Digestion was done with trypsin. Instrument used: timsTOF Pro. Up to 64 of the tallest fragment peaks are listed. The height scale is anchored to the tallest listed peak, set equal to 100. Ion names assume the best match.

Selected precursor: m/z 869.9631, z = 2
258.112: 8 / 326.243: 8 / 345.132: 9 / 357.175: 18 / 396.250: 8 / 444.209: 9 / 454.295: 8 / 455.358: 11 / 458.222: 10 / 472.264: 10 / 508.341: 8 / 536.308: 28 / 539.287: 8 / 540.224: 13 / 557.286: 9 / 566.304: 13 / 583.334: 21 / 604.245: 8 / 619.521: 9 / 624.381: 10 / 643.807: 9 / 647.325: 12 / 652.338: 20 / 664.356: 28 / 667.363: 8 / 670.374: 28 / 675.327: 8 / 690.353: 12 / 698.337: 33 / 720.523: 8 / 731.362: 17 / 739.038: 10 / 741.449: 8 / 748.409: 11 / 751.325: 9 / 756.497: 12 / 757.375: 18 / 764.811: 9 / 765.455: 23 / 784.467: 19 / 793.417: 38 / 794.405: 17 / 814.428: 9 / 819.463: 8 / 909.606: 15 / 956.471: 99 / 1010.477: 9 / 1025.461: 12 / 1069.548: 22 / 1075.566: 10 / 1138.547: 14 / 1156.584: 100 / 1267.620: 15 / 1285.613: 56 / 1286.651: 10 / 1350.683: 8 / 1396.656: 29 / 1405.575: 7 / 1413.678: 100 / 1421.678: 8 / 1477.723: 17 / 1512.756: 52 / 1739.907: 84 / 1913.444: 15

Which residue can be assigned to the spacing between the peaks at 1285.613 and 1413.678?
A difference of 128.065 is observed; it matches glutamine (Q), residue mass 128.059.

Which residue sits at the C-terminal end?
K = lysine.

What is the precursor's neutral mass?
Applying (m/z − 1.00728) × 2 yields 1737.912 Da.

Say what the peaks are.
326.24 b3 | 357.18 internal VQE | 444.21 internal VQES | 454.30 b4 | 458.22 internal QESI | 536.31 y4 | 583.33 b5 | 664.36 y5 | 670.37 b6 | 698.34 y11-18^2+ | 765.46 b7-18 | 793.42 y6 | 956.47 y7 | 1069.55 y8 | 1075.57 b9 | 1156.58 y9 | 1267.62 y10-18 | 1285.61 y10 | 1350.68 b11 | 1396.66 y11-17 | 1413.68 y11 | 1512.76 y12

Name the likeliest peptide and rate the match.
- LLVQESIYEQFIEK, near certain